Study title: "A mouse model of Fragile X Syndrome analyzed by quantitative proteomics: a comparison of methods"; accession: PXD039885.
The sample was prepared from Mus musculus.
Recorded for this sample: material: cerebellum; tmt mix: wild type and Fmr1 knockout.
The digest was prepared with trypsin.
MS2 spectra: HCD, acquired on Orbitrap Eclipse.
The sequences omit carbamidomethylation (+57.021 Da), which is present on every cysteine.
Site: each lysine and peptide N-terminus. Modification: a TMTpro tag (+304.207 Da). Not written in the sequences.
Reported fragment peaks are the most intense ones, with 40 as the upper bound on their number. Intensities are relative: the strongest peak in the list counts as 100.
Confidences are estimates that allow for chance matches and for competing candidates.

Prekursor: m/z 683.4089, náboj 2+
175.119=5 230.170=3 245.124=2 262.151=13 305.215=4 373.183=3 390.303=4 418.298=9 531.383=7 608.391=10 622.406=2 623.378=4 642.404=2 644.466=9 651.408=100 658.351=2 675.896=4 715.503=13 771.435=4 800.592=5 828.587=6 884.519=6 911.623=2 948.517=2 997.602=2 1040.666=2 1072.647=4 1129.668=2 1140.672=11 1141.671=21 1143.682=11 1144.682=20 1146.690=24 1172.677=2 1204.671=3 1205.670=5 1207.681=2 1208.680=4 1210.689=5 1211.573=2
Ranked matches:
1) LLLAIM(ox)ESR [about even, 60%]
2) LLLALM(ox)ESR [less likely, 35%]
Precursor neutral mass: 1364.803 Da
Peak assignments, taking the likeliest candidate:
y1 175.119
y2-NH3 245.124
y2 262.151
cleaved tag 305.215
y3-H2O 373.183
a1 390.303
b1 418.298
b2 531.383
b3 644.466
prec-CH4SO 2+ 651.408
y6-CH4SO 658.351
b4 715.503
y7-CH4SO 771.435
a5 800.592
b5 828.587
y8-CH4SO 884.519
b6-CH4SO 911.623
y8 948.517
b7-CH4SO 1040.666